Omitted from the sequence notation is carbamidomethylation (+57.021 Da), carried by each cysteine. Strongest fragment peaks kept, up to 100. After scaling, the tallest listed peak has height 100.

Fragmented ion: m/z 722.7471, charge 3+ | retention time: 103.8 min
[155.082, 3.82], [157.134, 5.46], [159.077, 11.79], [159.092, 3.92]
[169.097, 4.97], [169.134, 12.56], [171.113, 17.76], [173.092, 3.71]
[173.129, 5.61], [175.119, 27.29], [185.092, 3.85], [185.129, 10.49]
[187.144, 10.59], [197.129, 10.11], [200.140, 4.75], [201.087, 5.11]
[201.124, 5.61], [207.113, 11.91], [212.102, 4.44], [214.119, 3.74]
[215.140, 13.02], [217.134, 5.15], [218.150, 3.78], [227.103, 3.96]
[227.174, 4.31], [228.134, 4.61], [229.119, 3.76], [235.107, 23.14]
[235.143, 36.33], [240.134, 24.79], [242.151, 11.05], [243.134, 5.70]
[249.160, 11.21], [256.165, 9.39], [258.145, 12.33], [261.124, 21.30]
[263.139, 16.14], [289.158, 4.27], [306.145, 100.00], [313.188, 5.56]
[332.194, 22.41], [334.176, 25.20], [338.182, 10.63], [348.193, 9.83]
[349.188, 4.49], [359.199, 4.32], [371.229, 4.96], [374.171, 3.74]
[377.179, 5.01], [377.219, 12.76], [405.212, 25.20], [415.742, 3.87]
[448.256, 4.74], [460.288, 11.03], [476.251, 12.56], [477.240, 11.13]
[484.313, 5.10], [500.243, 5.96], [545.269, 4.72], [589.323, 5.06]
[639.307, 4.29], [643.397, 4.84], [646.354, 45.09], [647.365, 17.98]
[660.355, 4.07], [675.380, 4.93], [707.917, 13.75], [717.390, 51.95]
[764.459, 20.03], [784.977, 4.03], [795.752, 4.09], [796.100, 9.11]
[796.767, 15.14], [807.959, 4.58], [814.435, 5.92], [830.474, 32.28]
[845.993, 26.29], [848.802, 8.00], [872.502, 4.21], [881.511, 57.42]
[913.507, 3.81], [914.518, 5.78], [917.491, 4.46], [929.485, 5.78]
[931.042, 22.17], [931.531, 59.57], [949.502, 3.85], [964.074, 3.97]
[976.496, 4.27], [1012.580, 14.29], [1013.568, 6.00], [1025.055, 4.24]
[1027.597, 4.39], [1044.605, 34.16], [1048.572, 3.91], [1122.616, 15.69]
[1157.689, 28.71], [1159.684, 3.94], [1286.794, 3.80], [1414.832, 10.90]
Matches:
1. AAYVAYIEKLLTLAGEKNAK (prob. 0.99)
Chemical formula: C100H164N24O29
Calculated monoisotopic mass: 2165.2096 Da
Share of listed intensity explained: 73%
Bonds covered: 16 of 19
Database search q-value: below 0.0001
Protein: Peptidase, M13 (Neprilysin) family (MXAN_3160, Q1D7L0)
Position in protein: 226-245
Protein's organism: Myxococcus xanthus
Stretches of unproven order: G15-E16, A19-K20
Annotation:
- 306.145: b(3)
- 931.531: y(9)
- 881.511: y(16) 2+
- 717.390: y(7)
- 646.354: y(6)
- 235.143: internal YV-CO
- 1044.605: y(10)
- 830.474: y(8)
- 1157.689: y(11)
- 845.993: y(15) 2+
- 334.176: internal AYV
- 405.212: b(4)
- 240.134: internal EK-H2O
- 235.107: internal AY
- 332.194: y(3)
- 931.042: y(17) 2+
- 764.459: y(14) 2+
- 171.113: internal VA
- 263.139: internal YV
- 1122.616: b(10)
- 1012.580: y(18) 2+
- 707.917: y(13) 2+
- 215.140: internal LT
- 377.219: a(4)
- 476.251: b(5)
- 258.145: internal EK
- 207.113: internal AY-CO
- 242.151: internal LAG
- 460.288: y(4)
- 1414.832: y(13)
- 187.144: internal LT-CO
- 185.129: internal LA
- 197.129: internal LT-H2O
- 348.193: internal AYI
- 243.134: internal IE
- 201.124: y(2)-NH3
- 157.134: internal LA-CO
- 484.313: internal IEKL
- 371.229: internal IEK
- 643.397: y(12) 2+
- 200.140: y(2)-H2O
- 448.256: a(5)
- 359.199: y(7) 2+
- 227.174: internal LL
- 639.307: b(6)
- 872.502: y(16)-H2O 2+
- 415.742: y(8) 2+
- 913.507: y(9)-H2O
- 218.150: y(2)

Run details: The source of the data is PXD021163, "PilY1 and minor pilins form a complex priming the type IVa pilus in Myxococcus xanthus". The specimen is from Myxococcus xanthus DK 1622. Digestion of the proteins employed trypsin. The mass spectrometer was Q Exactive.